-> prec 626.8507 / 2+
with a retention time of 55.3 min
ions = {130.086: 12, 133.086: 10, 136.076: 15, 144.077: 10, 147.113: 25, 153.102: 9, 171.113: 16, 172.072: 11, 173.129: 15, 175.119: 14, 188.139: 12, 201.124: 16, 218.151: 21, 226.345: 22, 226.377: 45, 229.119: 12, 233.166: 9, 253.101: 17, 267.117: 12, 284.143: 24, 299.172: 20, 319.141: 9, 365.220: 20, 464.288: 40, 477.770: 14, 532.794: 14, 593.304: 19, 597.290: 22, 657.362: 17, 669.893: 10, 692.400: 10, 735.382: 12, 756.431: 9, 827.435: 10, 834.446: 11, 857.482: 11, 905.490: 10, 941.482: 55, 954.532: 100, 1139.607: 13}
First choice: IGQPTVSYFLK
Assignment confidence: 0.99
Close rivals: n/a
Calculated mass: 1251.6863 Da
Error: +0.4 ppm
Protein match: Large ribosomal subunit protein uL11m (MRPL11, Q9Y3B7)
Residues: 82-92
Taxon: Homo sapiens
Neutral mass: 1251.687 Da
Order not shown by the fragments: S7-L10
Peak annotations:
m/z 954.532: y8
m/z 147.113: y1
m/z 299.172: b3
m/z 657.362: y5
m/z 171.113: b2
m/z 136.076: imm. Y
m/z 477.770: y8^2
m/z 532.794: y9-H2O^2
m/z 1139.607: y10
m/z 130.086: y1-NH3
m/z 857.482: y7
m/z 153.102: b2-H2O
m/z 756.431: y6

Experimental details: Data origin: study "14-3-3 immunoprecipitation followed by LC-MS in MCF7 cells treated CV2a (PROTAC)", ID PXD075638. The sample material stems from Homo sapiens. Recorded for this sample: strain: MCF7; material: cells; extract: pan-14-3-3 immunoprecipitation. Proteins were digested with trypsin. Fragmentation: HCD; instrument: Orbitrap Exploris 480.